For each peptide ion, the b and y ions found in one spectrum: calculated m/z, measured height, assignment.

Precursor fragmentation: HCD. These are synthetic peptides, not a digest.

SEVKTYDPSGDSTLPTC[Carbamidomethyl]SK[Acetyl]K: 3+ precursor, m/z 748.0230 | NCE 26
147.113   1% <y_1>
217.082   8% <b_2>
316.150   3% <b_3>
317.218   1% <y_2>
381.694   27% <y_6 2+>
404.250   3% <y_3>
438.236   5% <y_7 2+>
460.722   1% <b_8 2+>
504.238   1% <b_9 2+>
545.293   1% <b_5>
564.281   4% <y_4>
590.262   8% <b_11 2+>
633.778   4% <b_12 2+>
665.329   4% <y_5>
684.302   2% <b_13 2+>
708.356   3% <b_6>
710.343   3% <y_13 2+>
740.844   4% <b_14 2+>
762.381   100% <y_6>
823.383   18% <b_7>
875.466   12% <y_7>
963.425   3% <b_18 2+>
976.513   5% <y_8>
1007.468   10% <b_9>
1063.545   3% <y_9>
1064.490   2% <b_10>
1179.516   5% <b_11>
1235.594   1% <y_11>
1266.548   1% <b_12>
1367.596   4% <b_13>
1480.680   3% <b_14>

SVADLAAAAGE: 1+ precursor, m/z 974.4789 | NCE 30
187.108   40% <b_2>
276.119   40% <y_3>
373.172   86% <b_4>
486.256   44% <b_5>
557.293   100% <b_6>
628.330   93% <b_7>
699.367   60% <b_8>

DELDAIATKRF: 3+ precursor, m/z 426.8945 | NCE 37
166.086   20% <y_1>
245.077   17% <b_2>
276.169   4% <y_4 2+>
311.687   11% <y_5 2+>
322.187   9% <y_2>
368.229   10% <y_6 2+>
403.748   5% <y_7 2+>
450.282   13% <y_3>
461.261   9% <y_8 2+>
551.330   37% <y_4>
622.367   100% <y_5>
735.451   18% <y_6>
806.488   17% <y_7>
921.515   16% <y_8>